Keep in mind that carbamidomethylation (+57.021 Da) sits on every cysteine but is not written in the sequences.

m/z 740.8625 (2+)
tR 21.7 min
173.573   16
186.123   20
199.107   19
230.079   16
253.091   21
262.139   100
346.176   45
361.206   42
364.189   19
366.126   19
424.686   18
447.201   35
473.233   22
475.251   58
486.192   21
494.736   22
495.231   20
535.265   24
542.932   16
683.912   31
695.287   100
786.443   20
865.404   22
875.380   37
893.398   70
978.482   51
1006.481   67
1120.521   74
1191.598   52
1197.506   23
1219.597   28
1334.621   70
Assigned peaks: 199.107: int(PT) | 262.139: y2 | 361.206: y3 | 447.201: b7²⁺ | 475.251: y4 | 494.736: b8-H2O²⁺ | 495.231: b8-NH3²⁺ | 535.265: b4 | 695.287: b5 | 786.443: y7 | 865.404: a7 | 875.380: b7-H2O | 893.398: b7 | 978.482: a8 | 1006.481: b8 | 1120.521: b9 | 1191.598: a10 | 1219.597: b10 | 1334.621: b11
Candidate: NRTYCPTINVDK (99%)
Elemental formula: C62H101N19O21S; Backbone bonds with an ion: 7 of 11; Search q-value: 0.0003

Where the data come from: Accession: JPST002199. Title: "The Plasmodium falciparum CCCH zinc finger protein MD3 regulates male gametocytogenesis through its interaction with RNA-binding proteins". Recorded for this sample: organism: Plasmodium falciparum. Cleavage enzyme: trypsin. Fragmentation: HCD.